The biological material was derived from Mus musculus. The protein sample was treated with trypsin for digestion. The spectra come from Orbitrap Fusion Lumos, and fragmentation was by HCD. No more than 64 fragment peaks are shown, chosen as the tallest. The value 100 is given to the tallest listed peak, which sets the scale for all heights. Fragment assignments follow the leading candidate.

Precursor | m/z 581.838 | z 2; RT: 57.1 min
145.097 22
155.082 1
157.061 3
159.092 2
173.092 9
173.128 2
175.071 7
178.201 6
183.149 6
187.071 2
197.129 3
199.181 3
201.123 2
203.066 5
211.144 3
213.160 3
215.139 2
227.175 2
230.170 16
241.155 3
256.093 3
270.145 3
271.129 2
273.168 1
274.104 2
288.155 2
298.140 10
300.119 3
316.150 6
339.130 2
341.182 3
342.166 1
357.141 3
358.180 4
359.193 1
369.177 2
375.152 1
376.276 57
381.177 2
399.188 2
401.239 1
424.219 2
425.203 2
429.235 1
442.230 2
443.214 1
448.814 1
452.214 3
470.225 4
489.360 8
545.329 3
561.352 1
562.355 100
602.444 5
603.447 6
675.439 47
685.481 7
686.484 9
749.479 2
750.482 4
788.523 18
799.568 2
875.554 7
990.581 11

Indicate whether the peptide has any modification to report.
Yes. On the peptide: a TMT 6/10/11-plex tag on K8.

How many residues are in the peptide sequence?
A total of 8 residues.

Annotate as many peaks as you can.
y1 +K[+229.1629] = 376.276; y2 +W = 562.355; y3 +L = 675.439; y4 +L = 788.523; y5 +S = 875.554; b4 = 375.152; y2-NH3 = 545.329; b4-H2O = 357.141; b5-H2O = 470.225; int. SL-CO = 173.128; int. LL-CO = 199.181; int. SL = 201.123; int. LL = 227.175; int. SASL = 359.193; Imm-W = 159.092; intact tag = 230.170

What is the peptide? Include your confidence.
ESASLLWK[+229.1629] [0.99]

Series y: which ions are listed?
y1, y2, y3, y4 and y5.

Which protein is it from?
Protein transport protein Sec16A (Sec16a, E9QAT4), residues 1547 to 1554.

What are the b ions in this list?
b4.